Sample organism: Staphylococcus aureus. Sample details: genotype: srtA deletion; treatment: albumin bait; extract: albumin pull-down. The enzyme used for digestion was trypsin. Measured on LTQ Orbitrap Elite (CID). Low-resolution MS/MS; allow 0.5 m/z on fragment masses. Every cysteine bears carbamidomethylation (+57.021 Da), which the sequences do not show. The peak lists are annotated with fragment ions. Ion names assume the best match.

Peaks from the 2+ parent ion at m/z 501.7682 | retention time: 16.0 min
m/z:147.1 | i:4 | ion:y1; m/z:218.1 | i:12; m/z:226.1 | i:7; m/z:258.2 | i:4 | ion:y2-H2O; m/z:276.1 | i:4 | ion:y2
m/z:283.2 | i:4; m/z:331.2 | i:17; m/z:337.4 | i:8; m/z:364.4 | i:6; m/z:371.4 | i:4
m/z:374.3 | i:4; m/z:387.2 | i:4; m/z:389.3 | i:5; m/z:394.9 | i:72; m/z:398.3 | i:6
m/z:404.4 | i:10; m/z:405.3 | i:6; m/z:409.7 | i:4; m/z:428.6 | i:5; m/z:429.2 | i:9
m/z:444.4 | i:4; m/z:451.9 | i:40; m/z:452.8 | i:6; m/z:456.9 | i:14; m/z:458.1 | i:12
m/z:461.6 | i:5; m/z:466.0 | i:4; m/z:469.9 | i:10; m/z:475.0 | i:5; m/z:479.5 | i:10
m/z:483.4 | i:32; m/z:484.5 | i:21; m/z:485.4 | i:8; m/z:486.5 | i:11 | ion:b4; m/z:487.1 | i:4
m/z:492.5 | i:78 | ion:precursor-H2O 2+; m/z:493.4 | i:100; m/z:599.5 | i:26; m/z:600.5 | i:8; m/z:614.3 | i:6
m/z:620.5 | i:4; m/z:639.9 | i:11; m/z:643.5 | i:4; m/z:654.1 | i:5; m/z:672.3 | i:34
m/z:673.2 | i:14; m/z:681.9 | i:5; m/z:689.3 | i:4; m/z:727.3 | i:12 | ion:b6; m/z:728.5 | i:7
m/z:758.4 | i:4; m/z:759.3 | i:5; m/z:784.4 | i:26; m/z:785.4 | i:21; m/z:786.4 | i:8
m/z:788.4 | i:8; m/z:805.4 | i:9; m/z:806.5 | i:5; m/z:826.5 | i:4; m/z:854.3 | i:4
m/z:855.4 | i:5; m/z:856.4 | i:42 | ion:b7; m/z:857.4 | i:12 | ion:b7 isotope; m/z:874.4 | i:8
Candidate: MKEPQIEK
Confidence: 55%
Competing matches: IAREQEEK (5%)
More than one sequence is compatible with the scan.
Observed mass: 1001.522 Da